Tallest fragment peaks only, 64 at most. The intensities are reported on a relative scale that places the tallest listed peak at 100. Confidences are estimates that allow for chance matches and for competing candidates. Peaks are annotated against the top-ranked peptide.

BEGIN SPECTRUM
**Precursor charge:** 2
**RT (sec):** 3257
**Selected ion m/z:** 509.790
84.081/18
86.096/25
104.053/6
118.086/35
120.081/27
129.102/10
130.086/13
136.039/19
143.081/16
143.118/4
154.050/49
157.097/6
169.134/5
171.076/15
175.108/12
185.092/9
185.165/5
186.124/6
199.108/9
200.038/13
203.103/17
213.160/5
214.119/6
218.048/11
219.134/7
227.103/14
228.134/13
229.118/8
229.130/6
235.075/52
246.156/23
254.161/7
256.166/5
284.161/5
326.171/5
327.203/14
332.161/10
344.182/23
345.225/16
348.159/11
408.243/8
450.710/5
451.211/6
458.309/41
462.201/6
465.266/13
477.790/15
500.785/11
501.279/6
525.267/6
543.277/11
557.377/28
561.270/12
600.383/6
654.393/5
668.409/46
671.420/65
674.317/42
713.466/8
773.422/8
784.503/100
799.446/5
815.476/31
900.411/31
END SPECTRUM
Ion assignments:
y2 +RA: 246.156
y3 +V: 345.225
y4 +L: 458.309
y5 +V: 557.377
y6 +N: 671.420
y7 +L: 784.503
b2 +SM[Oxidation]: 235.075
b3 +L: 348.159
b4 +N: 462.201
b5 +V: 561.270
b7 +LV: 773.422
b8++ +R: 465.266
y2-NH3: 229.130
y6-NH3: 654.393
b2-CH4SO: 171.076
b3-CH4SO: 284.161
prec-CH4SO++: 477.790
prec-H2O++: 500.785
prec-NH3++: 501.279
internal VL-CO: 185.165
internal NV-CO: 186.124
internal VL: 213.160
internal NV: 214.119
internal LN: 228.134
internal LNV: 327.203
imm(L/I): 86.096
imm(M): 104.053
Call: SM[Oxidation]LNVLVRA, probability 0.99
Chemical formula: C43H79N13O13S | Monoisotopic mass: 1017.5641 Da | Explained intensity: 48% | Bonds covered: 7 of 8 | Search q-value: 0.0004 | Source protein: Immediate early response gene 2 protein (IER2, Q9BTL4) | Residues: 211-219 | Observed mass: 1017.565 Da
Probably co-isolated: KLDADMPEV [z=2] - y1 118.086, y3 344.182, b5 543.277, b6 674.317, b8 900.411

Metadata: Sample source (organism): Homo sapiens. Conditions of this sample: run type: fraction series; strain: SK-N-MC expressing HLA-A*02:01; material: cells; health: Ewing sarcoma; treatment: interferon gamma; dose: 100 IU/mL; time: 24 h; extract: HLA class I peptides (bb7.2 immunoprecipitation); fraction: 7. Protease digestion: not performed. These are HCD spectra acquired on Orbitrap Fusion.